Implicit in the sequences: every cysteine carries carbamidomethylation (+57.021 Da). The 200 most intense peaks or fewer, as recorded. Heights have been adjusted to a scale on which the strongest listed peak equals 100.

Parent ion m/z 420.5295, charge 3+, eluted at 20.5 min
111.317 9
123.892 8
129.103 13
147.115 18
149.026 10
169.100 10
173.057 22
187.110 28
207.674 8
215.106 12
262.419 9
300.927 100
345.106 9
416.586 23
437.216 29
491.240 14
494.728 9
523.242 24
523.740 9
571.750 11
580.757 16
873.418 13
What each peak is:
129.103 y1-H2O
147.115 y1
173.057 int(DG)
187.110 a2
215.106 b2
345.106 int(DGDG)
437.216 y8++
491.240 y10-CH4SO++
494.728 y9++
523.242 y10++
523.740 y10++ isotope
571.750 y11-H2O++
580.757 y11++
873.418 y8
Candidates:
  VDGDGGM(ox)SSYKK (0.90)
Formula: C51H82N14O21S
Theoretical neutral mass: 1258.5500 Da
Matched intensity: 56%
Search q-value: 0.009
From protein: Lactonase family protein (RAK27_01420, A0AAW9JP01)
Position in protein: 60-71
Neutral mass: 1258.567 Da

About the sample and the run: Sample conditions: material: bacterial cells; medium: meat simulation medium; time: exponential growth phase. The digestion used trypsin. Precursors were fragmented using HCD; instrument: Q Exactive HF-X.